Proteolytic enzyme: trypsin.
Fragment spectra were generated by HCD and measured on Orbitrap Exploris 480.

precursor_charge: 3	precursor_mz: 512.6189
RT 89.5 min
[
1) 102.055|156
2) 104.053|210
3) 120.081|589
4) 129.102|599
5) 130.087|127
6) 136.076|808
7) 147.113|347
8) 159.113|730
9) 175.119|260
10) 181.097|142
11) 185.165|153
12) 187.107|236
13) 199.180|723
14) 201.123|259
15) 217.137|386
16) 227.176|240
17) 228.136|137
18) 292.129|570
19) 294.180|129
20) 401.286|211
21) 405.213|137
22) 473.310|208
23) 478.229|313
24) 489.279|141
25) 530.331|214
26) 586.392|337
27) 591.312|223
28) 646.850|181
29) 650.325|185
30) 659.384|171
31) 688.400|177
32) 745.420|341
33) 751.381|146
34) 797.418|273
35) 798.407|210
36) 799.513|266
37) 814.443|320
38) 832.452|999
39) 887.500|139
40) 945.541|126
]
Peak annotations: 175.119 = y1+, 401.286 = y3+, 530.331 = y4+, 688.400 = y6+, 745.420 = y7+, 832.452 = y8+, 945.541 = y9+, 187.107 = b2+, 478.229 = b4+, 591.312 = b5+, 814.443 = y8-H2O+, 159.113 = a2+, 199.180 = int. II-CO, 201.123 = int. IS, 227.176 = int. II, 292.129 = int. YQ, 405.213 = int. YQI, 102.055 = Imm-E, 136.076 = Imm-Y
Shortlist:
#1 SVYQIISGGTELIR (prob. 99%)
Modified residues: none
Molecular formula: C68H114N18O22
Mass error: -0.4 ppm
Backbone bonds with an ion: 9 of 13
Taxon: Bacteroides intestinalis
Neutral mass: 1534.835 Da
Residues whose order the peaks leave open: S1-V2, Y3-Q4, G9-T10